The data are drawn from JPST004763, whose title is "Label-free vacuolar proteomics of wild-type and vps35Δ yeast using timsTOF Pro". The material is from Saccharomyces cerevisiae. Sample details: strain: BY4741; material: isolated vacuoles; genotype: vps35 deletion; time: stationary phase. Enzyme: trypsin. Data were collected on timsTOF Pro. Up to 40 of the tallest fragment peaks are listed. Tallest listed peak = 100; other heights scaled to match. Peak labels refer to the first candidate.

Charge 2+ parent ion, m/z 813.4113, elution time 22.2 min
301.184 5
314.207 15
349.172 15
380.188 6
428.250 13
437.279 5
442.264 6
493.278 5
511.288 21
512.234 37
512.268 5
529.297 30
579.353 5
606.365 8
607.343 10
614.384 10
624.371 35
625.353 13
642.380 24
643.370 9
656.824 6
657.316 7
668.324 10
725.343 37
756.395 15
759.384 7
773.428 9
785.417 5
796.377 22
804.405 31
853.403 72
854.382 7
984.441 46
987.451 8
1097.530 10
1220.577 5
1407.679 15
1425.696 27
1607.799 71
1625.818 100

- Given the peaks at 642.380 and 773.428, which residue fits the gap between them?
  That is a gap of 131.048, so it matches methionine (M) (residue mass 131.040).

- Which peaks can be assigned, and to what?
  349.172 y3 +DSK; 512.234 y4 +Y; 668.324 y6 +GV; 725.343 y7 +G; 796.377 y8 +A; 853.403 y9 +G; 984.441 y10 +M; 1097.530 y11 +L; 1425.696 y14 +LNT; 314.207 b3 +SLL; 428.250 b4 +N; 529.297 b5 +T; 642.380 b6 +L; 773.428 b7 +M; 1407.679 y14-H2O; 511.288 b5-H2O; 512.268 b5-NH3; 624.371 b6-H2O; 625.353 b6-NH3; 756.395 b7-NH3; 614.384 a6; 804.405 prec-H2O++; 1625.818 prec; 442.264 int LLNT

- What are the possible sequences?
  SLLNTLMGAGGVYDSK
Confidence: 99%

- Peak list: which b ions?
  b3, b4, b5, b6 and b7.

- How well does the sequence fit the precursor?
  We calculate m/z 813.4138, so the error is -3.1 ppm.